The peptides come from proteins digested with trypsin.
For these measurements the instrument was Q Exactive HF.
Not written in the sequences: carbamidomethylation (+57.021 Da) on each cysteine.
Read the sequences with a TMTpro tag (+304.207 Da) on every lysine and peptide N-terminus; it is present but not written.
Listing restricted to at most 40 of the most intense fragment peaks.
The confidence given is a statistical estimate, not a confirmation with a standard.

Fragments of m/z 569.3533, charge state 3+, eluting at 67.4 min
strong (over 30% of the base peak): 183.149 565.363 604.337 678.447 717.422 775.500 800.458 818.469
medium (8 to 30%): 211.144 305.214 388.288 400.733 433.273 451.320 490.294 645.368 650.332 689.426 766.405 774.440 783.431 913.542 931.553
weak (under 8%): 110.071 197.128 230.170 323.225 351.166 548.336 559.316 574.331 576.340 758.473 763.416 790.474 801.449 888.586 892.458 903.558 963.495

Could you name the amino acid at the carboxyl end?
Lysine, written K.

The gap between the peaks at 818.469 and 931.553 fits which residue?
The spacing of 113.084 matches leucine or isoleucine (L/I), whose residue mass is 113.084.

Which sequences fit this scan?
QGNLTLPLNK
Confidence: high
Competing matches: none in contention

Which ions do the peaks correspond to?
183.15	internal-LP-CO
211.14	internal-LP
305.21	tag ion
433.27	b1+
451.32	y1+
490.29	b2+
548.34	y2-NH3+
565.36	y2+
576.34	a3+
604.34	b3+
678.45	y3+
689.43	a4+
717.42	b4+
758.47	y4-NH3+
775.50	y4+
790.47	a5+
800.46	b5-H2O+
801.45	b5-NH3+
818.47	b5+
888.59	y5+
903.56	a6+
913.54	b6-H2O+
931.55	b6+

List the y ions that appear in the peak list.
y1, y2, y3, y4 and y5.

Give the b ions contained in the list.
b1, b2, b3, b4, b5 and b6.